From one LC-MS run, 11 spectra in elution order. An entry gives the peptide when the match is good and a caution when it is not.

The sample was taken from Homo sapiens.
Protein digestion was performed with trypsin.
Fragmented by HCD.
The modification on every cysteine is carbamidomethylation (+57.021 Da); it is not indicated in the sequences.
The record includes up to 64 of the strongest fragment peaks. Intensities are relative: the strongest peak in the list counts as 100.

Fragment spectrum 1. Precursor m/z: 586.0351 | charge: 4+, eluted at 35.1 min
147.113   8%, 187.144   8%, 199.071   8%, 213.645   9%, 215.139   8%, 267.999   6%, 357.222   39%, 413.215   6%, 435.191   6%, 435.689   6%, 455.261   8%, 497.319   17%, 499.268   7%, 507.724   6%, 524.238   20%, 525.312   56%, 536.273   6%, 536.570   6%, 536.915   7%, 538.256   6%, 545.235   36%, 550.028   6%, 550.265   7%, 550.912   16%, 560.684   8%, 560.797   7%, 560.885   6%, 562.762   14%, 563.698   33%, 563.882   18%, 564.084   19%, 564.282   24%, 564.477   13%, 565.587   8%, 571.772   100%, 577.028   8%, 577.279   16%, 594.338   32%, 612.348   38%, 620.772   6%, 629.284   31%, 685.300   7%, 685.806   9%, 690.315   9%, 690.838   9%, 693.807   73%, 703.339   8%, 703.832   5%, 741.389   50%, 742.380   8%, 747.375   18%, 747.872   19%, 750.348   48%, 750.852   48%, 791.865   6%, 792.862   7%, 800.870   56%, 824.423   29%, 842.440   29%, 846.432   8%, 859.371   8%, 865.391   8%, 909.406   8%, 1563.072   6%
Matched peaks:
y1 +K	147.113
y4 +SQH	499.268
y9(2+)	571.772
y10(2+) +D	629.284
y11(2+) +E	693.807
y12(2+) +L	750.348
y13(2+) +T	800.870
y14(2+) +E	865.391
b3 +RVT	357.222
b5 +PA	525.312
b6 +S	612.348
b7 +E	741.389
b8 +T	842.440
b14(3+)	538.256
y9-H2O(2+)	562.762
y10-NH3(2+)	620.772
y11-NH3(2+)	685.300
y13-H2O(2+)	791.865
b6-H2O	594.338
b8-H2O	824.423
b8-NH3(2+)	413.215
a5	497.319
internal TL-CO	187.144
internal TL	215.139
y11-NH3(2+) 13C	685.806
y12(2+) 13C	750.852
Top hit: RVTPASETLEDPCRTESQHK (very strong, 99%)
Elemental formula: C95H157N31O36S | Calculated mass: 2340.1128 Da | Matched intensity: 63% | Bond coverage: 11 of 19

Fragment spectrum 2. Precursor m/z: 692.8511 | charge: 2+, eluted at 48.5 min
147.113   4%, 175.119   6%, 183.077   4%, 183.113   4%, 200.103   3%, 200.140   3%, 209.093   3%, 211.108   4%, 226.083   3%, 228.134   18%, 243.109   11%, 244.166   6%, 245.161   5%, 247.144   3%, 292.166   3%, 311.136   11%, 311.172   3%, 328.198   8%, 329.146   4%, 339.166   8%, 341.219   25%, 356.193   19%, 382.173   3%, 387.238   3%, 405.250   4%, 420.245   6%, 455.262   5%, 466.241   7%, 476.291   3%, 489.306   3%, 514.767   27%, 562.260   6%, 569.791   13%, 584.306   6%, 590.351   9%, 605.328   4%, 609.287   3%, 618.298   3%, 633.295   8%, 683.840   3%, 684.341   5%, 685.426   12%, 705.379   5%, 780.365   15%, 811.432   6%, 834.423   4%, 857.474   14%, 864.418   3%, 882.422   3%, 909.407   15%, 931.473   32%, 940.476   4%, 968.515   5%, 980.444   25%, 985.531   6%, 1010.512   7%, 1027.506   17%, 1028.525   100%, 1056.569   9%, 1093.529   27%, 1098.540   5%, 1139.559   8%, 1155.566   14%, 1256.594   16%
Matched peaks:
y1 +K	147.113
y4 +SSV	420.245
y6 +GI	590.351
y7 +D	705.379
y8 +E	834.423
y9 +P	931.473
y9(2+)	466.241
y10 +P	1028.525
y10(2+)	514.767
b2 +LN	228.134
y10-H2O	1010.512
y11-H2O	1139.559
b2-NH3	211.108
b3-H2O	339.166
a2	200.140
p-NH3(2+)	684.341
internal PPEDGI	609.287
Top hit: LNQ[+0.9840]PPEDGISSVK (weak, 60%); else LNQPPEDGISSVK selected as M+1 (very weak, 35%)

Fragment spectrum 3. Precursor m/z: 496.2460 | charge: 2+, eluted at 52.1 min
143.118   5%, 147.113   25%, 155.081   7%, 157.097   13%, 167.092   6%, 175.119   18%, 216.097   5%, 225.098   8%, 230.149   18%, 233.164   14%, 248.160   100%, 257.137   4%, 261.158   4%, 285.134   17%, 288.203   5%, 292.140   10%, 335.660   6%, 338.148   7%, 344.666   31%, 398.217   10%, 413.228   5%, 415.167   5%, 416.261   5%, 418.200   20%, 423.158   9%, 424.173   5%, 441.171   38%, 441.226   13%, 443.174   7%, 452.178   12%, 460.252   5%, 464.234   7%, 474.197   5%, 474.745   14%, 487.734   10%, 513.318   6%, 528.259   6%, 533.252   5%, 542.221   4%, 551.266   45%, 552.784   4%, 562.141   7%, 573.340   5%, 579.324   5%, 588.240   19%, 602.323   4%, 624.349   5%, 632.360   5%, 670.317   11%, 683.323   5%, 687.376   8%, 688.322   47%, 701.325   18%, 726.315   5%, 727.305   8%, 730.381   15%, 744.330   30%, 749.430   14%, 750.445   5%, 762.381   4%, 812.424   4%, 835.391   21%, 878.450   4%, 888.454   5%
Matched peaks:
y1 +K	147.113
y2 +T	248.160
y4 +TD	464.234
y5 +S	551.266
y6 +H	688.322
y6(2+)	344.666
y7 +F	835.391
y7(2+)	418.200
b1 +[+43.0058]-L	157.097
b3 +FH	441.226
b4 +S	528.259
b6 +TD	744.330
y2-H2O	230.149
y5-H2O	533.252
y6-H2O	670.317
y6-H2O(2+)	335.660
b6-H2O	726.315
a3	413.228
p-NH3(2+)	487.734
internal HS	225.098
internal FH-CO	257.137
internal FH	285.134
internal HSTD	441.171
Top hit: [+43.0058]-LFHSTDTK (very strong, 99%)
Elemental formula: C43H66N12O15 | Calculated mass: 990.4771 Da | Matched intensity: 61% | Bond coverage: 6 of 7

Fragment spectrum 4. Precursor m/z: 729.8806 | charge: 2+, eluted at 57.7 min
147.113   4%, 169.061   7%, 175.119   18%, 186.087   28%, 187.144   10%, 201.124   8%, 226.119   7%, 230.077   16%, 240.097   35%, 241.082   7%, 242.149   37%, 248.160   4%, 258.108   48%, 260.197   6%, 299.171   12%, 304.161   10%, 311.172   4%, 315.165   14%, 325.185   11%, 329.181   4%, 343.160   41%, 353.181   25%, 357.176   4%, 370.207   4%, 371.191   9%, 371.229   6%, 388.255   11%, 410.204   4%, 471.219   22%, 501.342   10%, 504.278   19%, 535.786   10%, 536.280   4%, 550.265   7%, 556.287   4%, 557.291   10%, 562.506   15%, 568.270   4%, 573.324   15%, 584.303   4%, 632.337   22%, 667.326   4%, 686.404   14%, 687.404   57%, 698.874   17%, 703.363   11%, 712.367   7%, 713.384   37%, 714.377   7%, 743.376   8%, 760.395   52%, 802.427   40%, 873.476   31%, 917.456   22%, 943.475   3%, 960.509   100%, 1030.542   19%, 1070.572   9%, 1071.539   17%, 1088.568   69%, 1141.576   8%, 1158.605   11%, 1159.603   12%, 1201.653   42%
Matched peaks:
y1 +R	175.119
y2 +E	304.161
y4 +SI	504.278
y5 +Q	632.337
y6 +Q	760.395
y7 +I	873.476
y8 +S	960.509
y9 +Q	1088.568
y10 +I	1201.653
b2 +Q[+0.9840]Q	258.108
b3 +I	371.191
y8-NH3	943.475
y9-NH3	1071.539
y9-H2O(2+)	535.786
y9-NH3(2+)	536.280
b2-H2O	240.097
b2-NH3	241.082
b3-H2O	353.181
b5-H2O	568.270
internal SI	201.124
internal QI	242.149
internal IQS-H2O	311.172
internal IQS	329.181
internal QIQ	370.207
Top hit: Q[+0.9840]QIQSIQQSIER (strong, 90%); else QQ[+0.9840]IQSIQQSIER (very weak, 10%)
The doubt is over which residue is modified.
Elemental formula: C60H103N19O23 | Calculated mass: 1457.7474 Da | Matched intensity: 51% | Bond coverage: 9 of 11

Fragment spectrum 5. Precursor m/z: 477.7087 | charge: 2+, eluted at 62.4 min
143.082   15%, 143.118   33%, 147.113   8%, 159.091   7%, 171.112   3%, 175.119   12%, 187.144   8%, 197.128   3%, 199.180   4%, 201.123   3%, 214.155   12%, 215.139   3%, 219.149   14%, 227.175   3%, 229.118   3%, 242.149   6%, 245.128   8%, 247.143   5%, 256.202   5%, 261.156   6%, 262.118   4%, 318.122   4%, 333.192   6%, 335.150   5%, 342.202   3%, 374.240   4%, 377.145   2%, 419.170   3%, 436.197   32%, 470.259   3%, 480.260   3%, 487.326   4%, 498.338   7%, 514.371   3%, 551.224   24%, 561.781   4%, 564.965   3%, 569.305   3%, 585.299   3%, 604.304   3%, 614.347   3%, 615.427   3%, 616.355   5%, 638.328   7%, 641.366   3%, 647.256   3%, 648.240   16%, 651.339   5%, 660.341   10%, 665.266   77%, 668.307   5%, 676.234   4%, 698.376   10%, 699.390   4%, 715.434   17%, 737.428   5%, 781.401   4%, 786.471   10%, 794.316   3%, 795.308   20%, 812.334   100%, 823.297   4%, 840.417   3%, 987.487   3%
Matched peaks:
y1 +R	175.119
y2 +C	335.150
y3 +T	436.197
y4 +D	551.224
y5 +N	665.266
y6 +F	812.334
b1 +[+43.0058]-V	143.082
y2-NH3	318.122
y3-NH3	419.170
y5-H2O	647.256
y5-NH3	648.240
y6-NH3	795.308
internal FN	262.118
internal FND	377.145
Top hit: [+43.0058]-VFNDTCR (very strong, 99%)
Elemental formula: C38H59N13O14S | Calculated mass: 953.4025 Da | Matched intensity: 52% | Bond coverage: 6 of 6

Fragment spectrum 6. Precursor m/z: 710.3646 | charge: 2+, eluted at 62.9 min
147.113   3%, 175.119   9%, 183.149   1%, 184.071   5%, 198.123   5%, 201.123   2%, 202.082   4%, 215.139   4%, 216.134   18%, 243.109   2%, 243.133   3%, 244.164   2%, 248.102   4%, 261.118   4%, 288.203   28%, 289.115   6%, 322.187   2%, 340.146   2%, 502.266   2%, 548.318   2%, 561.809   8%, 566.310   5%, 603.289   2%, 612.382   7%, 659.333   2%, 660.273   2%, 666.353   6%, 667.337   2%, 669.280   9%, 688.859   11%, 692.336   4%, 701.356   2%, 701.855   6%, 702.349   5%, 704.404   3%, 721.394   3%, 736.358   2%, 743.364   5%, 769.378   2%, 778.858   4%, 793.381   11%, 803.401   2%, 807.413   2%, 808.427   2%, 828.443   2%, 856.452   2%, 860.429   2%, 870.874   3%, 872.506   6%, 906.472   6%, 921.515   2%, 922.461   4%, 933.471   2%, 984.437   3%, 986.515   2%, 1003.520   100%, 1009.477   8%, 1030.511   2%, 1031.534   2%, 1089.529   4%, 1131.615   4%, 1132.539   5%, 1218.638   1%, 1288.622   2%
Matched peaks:
y1 +R	175.119
y2 +L	288.203
y6	736.358
y7 +G	793.381
y8 +I	906.472
y9 +P	1003.520
y9(2+)	502.266
y10 +K	1131.615
y10(2+)	566.310
y11 +S	1218.638
b2 +[+43.0058]-SA	202.082
b3 +S	289.115
b11	1132.539
b2-H2O	184.071
b7-H2O	666.353
b7-NH3	667.337
a3	261.118
p-H2O(2+)	701.356
p-NH3(2+)	701.855
internal SK-H2O	198.123
internal SK	216.134
Top hit: [+43.0058]-SASKPIGFEGDLR (very strong, 99%)
Elemental formula: C61H98N18O21 | Calculated mass: 1418.7154 Da | Matched intensity: 62% | Bond coverage: 8 of 12

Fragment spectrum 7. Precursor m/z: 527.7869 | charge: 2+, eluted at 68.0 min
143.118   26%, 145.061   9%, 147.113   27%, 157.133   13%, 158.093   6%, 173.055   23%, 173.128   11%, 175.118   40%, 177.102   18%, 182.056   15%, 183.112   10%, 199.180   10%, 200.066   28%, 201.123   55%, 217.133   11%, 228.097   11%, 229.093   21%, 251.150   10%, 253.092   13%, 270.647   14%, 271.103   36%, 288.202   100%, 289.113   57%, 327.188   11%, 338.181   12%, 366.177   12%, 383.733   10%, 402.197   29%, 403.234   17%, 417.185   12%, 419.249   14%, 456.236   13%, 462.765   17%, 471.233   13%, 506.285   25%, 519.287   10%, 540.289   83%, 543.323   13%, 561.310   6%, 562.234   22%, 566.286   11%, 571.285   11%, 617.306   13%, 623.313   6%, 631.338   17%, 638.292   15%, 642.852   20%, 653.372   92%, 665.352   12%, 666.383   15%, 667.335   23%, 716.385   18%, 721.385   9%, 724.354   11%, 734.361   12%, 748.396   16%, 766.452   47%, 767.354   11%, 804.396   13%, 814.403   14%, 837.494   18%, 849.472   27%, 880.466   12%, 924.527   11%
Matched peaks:
y1 +R	175.118
y2 +L	288.202
y3 +D	403.234
y4 +H	540.289
y4(2+)	270.647
y5 +L	653.372
y5(2+)	327.188
y6 +L	766.452
y6(2+)	383.733
y7 +A	837.494
y7(2+)	419.249
y8 +S	924.527
y8(2+)	462.765
b3 +[+43.0058]-SSA	289.113
b4 +L	402.197
b7 +LHD	767.354
y1-NH3	158.093
b2-H2O	200.066
b3-H2O	271.103
internal LH	251.150
internal HD	253.092
internal LHD	366.177
Top hit: [+43.0058]-SSALLHDLR (very strong, 99%)
Elemental formula: C44H75N15O15 | Calculated mass: 1053.5567 Da | Matched intensity: 51% | Bond coverage: 8 of 8

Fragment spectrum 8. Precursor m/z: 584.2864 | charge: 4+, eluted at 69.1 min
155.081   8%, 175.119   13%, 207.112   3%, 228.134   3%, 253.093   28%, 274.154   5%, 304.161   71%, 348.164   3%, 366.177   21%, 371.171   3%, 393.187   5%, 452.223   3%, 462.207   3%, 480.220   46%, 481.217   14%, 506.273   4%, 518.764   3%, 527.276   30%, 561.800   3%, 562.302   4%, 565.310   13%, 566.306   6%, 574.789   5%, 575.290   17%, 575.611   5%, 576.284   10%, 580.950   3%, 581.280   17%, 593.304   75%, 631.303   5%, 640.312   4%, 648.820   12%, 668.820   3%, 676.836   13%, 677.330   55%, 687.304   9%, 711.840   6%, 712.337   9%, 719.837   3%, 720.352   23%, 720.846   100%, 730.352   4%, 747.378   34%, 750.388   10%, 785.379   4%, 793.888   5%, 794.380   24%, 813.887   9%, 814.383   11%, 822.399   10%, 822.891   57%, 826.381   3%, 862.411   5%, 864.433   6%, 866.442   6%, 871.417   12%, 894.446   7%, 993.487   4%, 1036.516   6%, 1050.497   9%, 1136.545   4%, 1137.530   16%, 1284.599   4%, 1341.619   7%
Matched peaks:
y1 +R	175.119
y2 +E	304.161
y6	687.304
y9(2+) +PLR	527.276
y11(2+) +QN[+0.9840]	648.820
y12(2+) +G	677.330
y13(2+) +S	720.846
y14(2+) +F	794.380
y15(2+) +G	822.891
y16(2+) +P	871.417
y16(3+)	581.280
b2 +DH	253.093
b3 +I	366.177
b4 +N	480.220
b5 +L	593.304
b7 +PG	747.378
b8 +F	894.446
y7-NH3	826.381
y9-NH3	1036.516
y9-NH3(2+)	518.764
y12-NH3(2+)	668.820
y13-H2O(2+)	711.840
y13-NH3(2+)	712.337
y14-H2O(2+)	785.379
y15-H2O(2+)	813.887
y15-NH3(2+)	814.383
y16-H2O(2+)	862.411
b3-H2O	348.164
b4-H2O	462.207
b5-H2O	575.290
b7-NH3	730.352
a4	452.223
a5	565.310
internal PG	155.081
internal IN	228.134
Top hit: DHINLPGFSGQN[+0.9840]PLRGPNDER (weak, 50%); else DHINLPGFSGQ[+0.9840]NPLRGPNDER (weak, 45%)
The doubt is over which residue is modified.

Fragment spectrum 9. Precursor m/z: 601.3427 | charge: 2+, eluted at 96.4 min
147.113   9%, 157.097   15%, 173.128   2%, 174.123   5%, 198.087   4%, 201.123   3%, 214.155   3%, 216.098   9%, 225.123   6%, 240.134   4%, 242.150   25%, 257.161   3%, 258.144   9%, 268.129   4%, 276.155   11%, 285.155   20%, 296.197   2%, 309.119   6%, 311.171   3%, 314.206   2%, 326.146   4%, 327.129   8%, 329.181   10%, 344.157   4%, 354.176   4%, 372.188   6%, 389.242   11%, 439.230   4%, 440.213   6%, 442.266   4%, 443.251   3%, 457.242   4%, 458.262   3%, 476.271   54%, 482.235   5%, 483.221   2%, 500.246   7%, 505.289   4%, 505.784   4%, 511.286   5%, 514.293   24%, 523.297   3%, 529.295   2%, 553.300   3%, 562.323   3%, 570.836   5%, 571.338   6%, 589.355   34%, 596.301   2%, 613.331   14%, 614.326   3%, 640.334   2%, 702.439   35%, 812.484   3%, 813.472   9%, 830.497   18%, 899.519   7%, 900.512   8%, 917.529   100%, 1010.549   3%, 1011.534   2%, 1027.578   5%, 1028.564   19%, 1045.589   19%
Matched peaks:
y1 +K	147.113
y2 +E	276.155
y3 +L	389.242
y4 +S	476.271
y5 +L	589.355
y6 +L	702.439
y7 +Q	830.497
y8 +S	917.529
y9 +Q	1045.589
y9(2+)	523.297
b1 +[+43.0058]-L	157.097
b2 +Q	285.155
b3 +S	372.188
b4 +Q	500.246
b5 +L	613.331
y2-H2O	258.144
y4-H2O	458.262
y7-H2O	812.484
y7-NH3	813.472
y8-H2O	899.519
y9-H2O	1027.578
y9-NH3	1028.564
y9-H2O(2+)	514.293
b2-NH3	268.129
b3-H2O	354.176
b4-H2O	482.235
b4-NH3	483.221
b5-NH3	596.301
a2	257.161
internal LS-CO	173.128
internal QS-H2O	198.087
internal LS	201.123
internal QL-CO	214.155
internal QS	216.098
internal QL	242.150
internal LLS-H2O	296.197
internal SQL-H2O	311.171
internal LLS	314.206
internal QSQ-H2O	326.146
internal SQL	329.181
internal QSQ	344.157
internal SQLL	442.266
internal LSLE	443.251
internal QSQL	457.242
Top hit: [+43.0058]-LQSQLLSLEK (moderate, 70%); else [+43.0058]-LQSQLLSIEK (very weak, 25%)
Leucine and isoleucine cannot be told apart here.

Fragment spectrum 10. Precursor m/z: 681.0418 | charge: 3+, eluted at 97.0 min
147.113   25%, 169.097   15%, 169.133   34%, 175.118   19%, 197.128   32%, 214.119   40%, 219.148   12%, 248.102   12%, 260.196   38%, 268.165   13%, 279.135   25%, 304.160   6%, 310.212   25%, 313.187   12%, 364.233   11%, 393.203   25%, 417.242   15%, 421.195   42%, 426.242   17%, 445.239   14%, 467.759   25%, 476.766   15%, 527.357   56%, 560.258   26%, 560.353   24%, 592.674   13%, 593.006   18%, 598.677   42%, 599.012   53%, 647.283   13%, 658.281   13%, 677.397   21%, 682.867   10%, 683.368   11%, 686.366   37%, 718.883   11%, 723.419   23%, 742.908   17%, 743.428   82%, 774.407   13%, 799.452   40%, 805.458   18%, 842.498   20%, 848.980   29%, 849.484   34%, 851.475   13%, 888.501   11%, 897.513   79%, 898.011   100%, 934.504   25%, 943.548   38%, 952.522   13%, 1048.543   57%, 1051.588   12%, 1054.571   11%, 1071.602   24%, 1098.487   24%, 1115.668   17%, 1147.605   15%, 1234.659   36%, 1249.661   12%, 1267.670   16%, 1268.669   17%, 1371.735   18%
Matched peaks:
y1 +K	147.113
y2 +I	260.196
y5 +PAV	527.357
y7 +SE	743.428
y8 +V	842.498
y9 +T	943.548
y10 +Q	1071.602
y11 +Y	1234.659
y12 +H	1371.735
y12(2+)	686.366
y13(2+) +L	742.908
y14(2+) +L	799.452
y15(2+) +V	848.980
y16(2+) +P	897.513
y16(3+)	598.677
b2 +[+43.0058]-GF	248.102
y10-NH3	1054.571
y16-H2O(2+)	888.501
internal PAV	268.165
internal PVL	310.212
internal LLH	364.233
internal PVLLH	560.353
internal PVLLHY	723.419
y16(3+) 13C	599.012
y15(2+) 13C	849.484
y16(2+) 13C	898.011
Top hit: [+43.0058]-GFPVLLHYQTVSEPAVIK (very strong, 99%)
Elemental formula: C96H149N23O26 | Calculated mass: 2040.1044 Da | Matched intensity: 55% | Bond coverage: 13 of 17

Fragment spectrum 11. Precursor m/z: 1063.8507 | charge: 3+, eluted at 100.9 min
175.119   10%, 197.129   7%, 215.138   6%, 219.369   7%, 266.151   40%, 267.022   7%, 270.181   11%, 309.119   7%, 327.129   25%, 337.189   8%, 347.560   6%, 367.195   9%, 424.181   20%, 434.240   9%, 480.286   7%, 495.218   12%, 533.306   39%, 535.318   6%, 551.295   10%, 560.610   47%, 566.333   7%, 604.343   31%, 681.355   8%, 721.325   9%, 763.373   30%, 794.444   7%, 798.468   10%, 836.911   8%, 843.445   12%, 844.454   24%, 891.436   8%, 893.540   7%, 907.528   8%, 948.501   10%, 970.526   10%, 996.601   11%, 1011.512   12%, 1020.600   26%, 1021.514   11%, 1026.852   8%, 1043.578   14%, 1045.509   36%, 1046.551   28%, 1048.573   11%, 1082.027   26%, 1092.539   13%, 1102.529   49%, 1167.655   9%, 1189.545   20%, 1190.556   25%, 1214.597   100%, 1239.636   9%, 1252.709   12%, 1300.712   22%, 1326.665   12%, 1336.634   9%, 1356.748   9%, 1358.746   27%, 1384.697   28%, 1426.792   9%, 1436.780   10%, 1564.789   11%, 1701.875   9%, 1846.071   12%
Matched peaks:
y1 +R	175.119
y5	551.295
y7 +PD	763.373
y9 +GA	891.436
y11 +PG	1045.509
y12 +G	1102.529
y13 +S	1189.545
y14 +F	1336.634
y23(2+)	1082.027
y26(2+) +PPA	1214.597
b3 +[+43.0058]-DAP	327.129
b4 +P	424.181
b5 +A	495.218
b3-H2O	309.119
internal APP	266.151
internal APPA	337.189
internal PPAPA	434.240
internal PPAPAV	533.306
y13 13C	1190.556
Top hit: [+43.0058]-DAPPAPAVPPAPPAQASFGAFSGPGGAPDSAFAR (strong, 90%)
Elemental formula: C144H209N39O44 | Calculated mass: 3188.5316 Da | Matched intensity: 45% | Bond coverage: 13 of 33